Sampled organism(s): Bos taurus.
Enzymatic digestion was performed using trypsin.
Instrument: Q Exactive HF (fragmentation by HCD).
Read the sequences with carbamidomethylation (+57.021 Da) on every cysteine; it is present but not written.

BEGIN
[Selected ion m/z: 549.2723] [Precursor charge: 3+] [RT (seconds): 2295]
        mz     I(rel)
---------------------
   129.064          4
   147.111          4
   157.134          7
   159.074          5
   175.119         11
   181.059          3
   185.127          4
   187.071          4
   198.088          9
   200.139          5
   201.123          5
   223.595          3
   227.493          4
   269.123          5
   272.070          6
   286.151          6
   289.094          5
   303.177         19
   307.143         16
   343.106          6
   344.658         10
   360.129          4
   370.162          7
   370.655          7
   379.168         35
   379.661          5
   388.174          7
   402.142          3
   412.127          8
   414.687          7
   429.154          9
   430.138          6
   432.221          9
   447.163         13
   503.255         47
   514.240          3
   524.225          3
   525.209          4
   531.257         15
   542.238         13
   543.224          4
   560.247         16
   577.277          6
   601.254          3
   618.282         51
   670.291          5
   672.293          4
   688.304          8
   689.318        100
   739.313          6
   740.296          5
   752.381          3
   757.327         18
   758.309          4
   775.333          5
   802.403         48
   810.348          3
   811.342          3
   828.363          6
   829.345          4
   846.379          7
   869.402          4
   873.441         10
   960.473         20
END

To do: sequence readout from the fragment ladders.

Neutral mass 1644.795 Da (precursor m/z 549.2723, 3+).

With water plus a proton (19.018) as the starting point, the y ladder from the C-terminus reads:
y1 175.119: +156.101 = R
y2 303.177: +128.058 = Q
y3 432.221: +129.044 = E
y4 503.255: +71.034 = A
y5 618.282: +115.027 = D
y6 689.318: +71.036 = A
y7 802.403: +113.085 = L/I
y8 873.441: +71.038 = A
From the final y ion to the whole peptide (MH+): 772.36 = a gap that this step does not resolve

Beginning at a proton (1.007), read the b ions from the N-terminus:
b2 289.094: +288.087 = perhaps C(+57.02) + Q (order unknown)
b3 360.129: +71.035 = A

Joining the ladders at b 360.129 and y 873.441: 413.24 = a gap that this step does not resolve

Putting the steps together: [288.087]A[413.24]ALADAEQR. This is not a full sequence. Any L could be I.

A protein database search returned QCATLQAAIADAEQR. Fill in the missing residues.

The gap of 288.087 is QC[Carbamidomethyl], calculated 288.089.
The gap of 413.24 is TLQA, calculated 413.227.
Total: 1644.789 Da calculated, 1644.795 Da from the precursor.

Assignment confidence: very strong, 99%
Peak annotations:
| m/z | ion |
|---|---|
| 157.13 | internal AI-CO |
| 159.07 | internal AD-CO |
| 175.12 | y1 |
| 185.13 | internal AI |
| 187.07 | internal AD |
| 272.07 | b2-NH3 |
| 286.15 | y2-NH3 |
| 289.09 | b2 |
| 303.18 | y2 |
| 343.11 | b3-NH3 |
| 360.13 | b3 |
| 432.22 | y3 |
| 503.26 | y4 |
| 601.25 | y5-NH3 |
| 618.28 | y5 |
| 672.29 | y6-NH3 |
| 689.32 | y6 |
| 802.40 | y7 |
| 873.44 | y8 |